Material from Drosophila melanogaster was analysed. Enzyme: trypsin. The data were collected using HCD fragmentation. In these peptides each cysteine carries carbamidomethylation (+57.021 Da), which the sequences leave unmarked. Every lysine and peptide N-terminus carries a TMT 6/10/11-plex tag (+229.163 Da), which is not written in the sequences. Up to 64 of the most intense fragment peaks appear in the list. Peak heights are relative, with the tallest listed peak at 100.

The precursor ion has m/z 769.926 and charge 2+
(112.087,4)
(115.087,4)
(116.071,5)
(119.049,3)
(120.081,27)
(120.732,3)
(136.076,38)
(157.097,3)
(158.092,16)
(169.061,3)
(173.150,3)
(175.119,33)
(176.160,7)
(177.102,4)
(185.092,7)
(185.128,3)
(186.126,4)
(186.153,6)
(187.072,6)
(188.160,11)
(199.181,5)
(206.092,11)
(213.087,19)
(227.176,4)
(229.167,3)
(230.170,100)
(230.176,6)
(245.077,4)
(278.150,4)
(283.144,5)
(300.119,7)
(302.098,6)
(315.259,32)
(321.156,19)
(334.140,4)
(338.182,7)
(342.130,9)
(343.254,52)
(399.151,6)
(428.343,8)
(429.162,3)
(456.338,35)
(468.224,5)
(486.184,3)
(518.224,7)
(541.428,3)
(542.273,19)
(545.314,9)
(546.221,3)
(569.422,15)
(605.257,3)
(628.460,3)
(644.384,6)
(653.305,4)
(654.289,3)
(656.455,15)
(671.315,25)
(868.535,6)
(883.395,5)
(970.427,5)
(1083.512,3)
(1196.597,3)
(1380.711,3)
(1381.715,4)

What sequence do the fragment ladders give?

The precursor has m/z 769.926 and charge 2+, which gives a neutral mass of 1537.837 Da.

y series read C-terminus first; origin at water plus a proton (19.018):
y1 175.119: +156.101 = R
y2 338.182: +163.063 = Y
y4 542.273: +204.091 = a gap (could be F + G, in either order)
y5 671.315: +129.042 = E
y7 883.395: +212.080 = a gap (could be D + P, in either order)
y8 970.427: +87.032 = S
y9 1083.512: +113.085 = L/I
y10 1196.597: +113.085 = L/I
From the last y ion to the whole peptide (MH+): 342.25 = L/I with the terminal +229.16

We read the b series from the N-terminus, starting from a proton (1.007):
b1 343.254: +342.247 = L/I with the terminal +229.16
b2 456.338: +113.084 = L/I
b3 569.422: +113.084 = L/I
b4 656.455: +87.033 = S
b6 868.535: +212.080 = a gap (could be D + P, in either order)

So far the sequence reads LLLS{212.080}E{204.091}YR, with masses in place of the unread parts. Mass does not tell L from I, so L stands for either.

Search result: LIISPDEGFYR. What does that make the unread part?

- PD: calculated 212.080, observed 212.080
- GF: calculated 204.090, observed 204.091
The whole peptide comes to 1537.834 Da, against 1537.837 measured.

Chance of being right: 99%
Explained peaks: imm. R-NH3 at 112.087, imm. F at 120.081, imm. Y at 136.076, SP-CO internal at 157.097, y1-NH3 at 158.092, EG-H2O internal at 169.061, y1 at 175.119, SP internal at 185.092, EG internal at 187.072, II-CO internal at 199.181, PD internal at 213.087, II internal at 227.176, tag ion at 230.170, DE internal at 245.077, SPD internal at 300.119, DEG internal at 302.098, a1 at 315.259, y2-NH3 at 321.156, EGF internal at 334.140, y2 at 338.182, PDE internal at 342.130, b1 at 343.254, PDEG internal at 399.151, a2 at 428.343, SPDE internal at 429.162, b2 at 456.338, y3-NH3 at 468.224, a3 at 541.428, y4 at 542.273, PDEGF internal at 546.221, b3 at 569.422, a4 at 628.460, y5-H2O at 653.305, y5-NH3 at 654.289, b4 at 656.455, y5 at 671.315, b6 at 868.535, y7 at 883.395, y8 at 970.427, y9 at 1083.512, y10 at 1196.597